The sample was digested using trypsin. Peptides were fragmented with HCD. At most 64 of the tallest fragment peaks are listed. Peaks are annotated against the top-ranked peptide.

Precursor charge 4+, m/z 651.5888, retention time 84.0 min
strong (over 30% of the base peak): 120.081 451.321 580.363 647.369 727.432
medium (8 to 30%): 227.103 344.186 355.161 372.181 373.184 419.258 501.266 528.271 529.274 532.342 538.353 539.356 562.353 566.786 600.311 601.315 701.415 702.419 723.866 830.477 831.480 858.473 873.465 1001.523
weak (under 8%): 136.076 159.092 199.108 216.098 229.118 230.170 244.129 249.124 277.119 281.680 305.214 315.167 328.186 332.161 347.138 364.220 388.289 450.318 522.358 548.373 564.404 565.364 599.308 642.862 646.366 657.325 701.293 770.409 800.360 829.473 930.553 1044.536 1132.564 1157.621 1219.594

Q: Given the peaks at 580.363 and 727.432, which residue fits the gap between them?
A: The observed gap, 147.069, agrees with the residue mass of phenylalanine (F), 147.068.

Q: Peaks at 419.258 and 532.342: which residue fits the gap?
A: Peak-to-peak difference 113.084; matches leucine or isoleucine (L/I), residue mass 113.084.

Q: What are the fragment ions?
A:
451.321  y1
580.363  y2
727.432  y3
364.220  y3 2+
858.473  y4
1044.536  y6
1157.621  y7
419.258  b1
532.342  b2
647.369  b3
873.465  b5
1001.523  b6
1132.564  b7
1219.594  b8
562.353  y2-H2O
281.680  y2-H2O 2+
199.108  int PE-CO
216.098  int SQ
227.103  int PE
229.118  int LD
249.124  int FE-CO
277.119  int FE
315.167  int SQV
328.186  int VLD
347.138  int QMS
355.161  int PEQ
701.293  int PEQMSQ
120.081  imm F
305.214  intact tag

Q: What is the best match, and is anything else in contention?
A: [TMTpro]-NLDPEQMSQVLDAMFEK[TMTpro] (99%)

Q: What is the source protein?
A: cAMP-dependent protein kinase type II-beta regulatory subunit (Prkar2b, P31324), residues 155 to 171.

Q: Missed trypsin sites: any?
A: It has none.

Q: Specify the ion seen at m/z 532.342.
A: The ion b2 accounts for m/z 532.342: the first 2 residues (NL), charge 1+.